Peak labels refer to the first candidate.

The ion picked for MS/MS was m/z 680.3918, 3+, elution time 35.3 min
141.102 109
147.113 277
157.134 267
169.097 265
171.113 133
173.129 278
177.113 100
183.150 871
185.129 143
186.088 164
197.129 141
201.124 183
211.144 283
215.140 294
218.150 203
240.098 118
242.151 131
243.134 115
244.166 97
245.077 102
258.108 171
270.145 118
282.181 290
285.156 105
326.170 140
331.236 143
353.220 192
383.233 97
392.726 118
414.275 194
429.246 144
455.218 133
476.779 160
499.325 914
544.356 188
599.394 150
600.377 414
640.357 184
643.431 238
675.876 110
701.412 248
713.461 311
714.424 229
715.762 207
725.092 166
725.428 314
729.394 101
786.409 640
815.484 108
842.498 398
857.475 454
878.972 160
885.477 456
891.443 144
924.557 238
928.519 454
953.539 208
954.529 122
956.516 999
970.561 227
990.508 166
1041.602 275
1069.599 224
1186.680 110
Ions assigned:
b9: 956.516
y5: 499.325
b7: 786.409
b8: 885.477
a9: 928.519
y6: 600.377
y8: 842.498
y7: 713.461
int. PAL: 282.181
y1: 147.113
a10: 1041.602
y9: 970.561
b10: 1069.599
y9-NH3: 953.539
y2: 218.150
int. PALA: 353.220
y2-NH3: 201.124
y9-H2O 2+: 476.779
y3: 331.236
int. TPA: 270.145
b6: 729.394
Call: VVRGWMGVAIQEITPALAK (prob. 99%)
Monoisotopic mass: 2038.1398 Da
Error: +6.8 ppm
Share of listed intensity explained: 47%
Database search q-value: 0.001
From protein: Putative periplasmic serine endoprotease DegP-like (htrA, A0A0K2GGK4)
Location: 286-304
Species: Nitrospira moscoviensis

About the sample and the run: The sample material stems from Nitrospira moscoviensis. Recorded for this sample: strain: M-1; genome: NZ_CP011801.1; material: cells; medium: NOB mineral salts medium with nitrite; setting: membrane bioreactor, steady state; extract: membrane protein fraction (DDM solubilised). Digestion: trypsin. For these measurements the instrument was Q Exactive.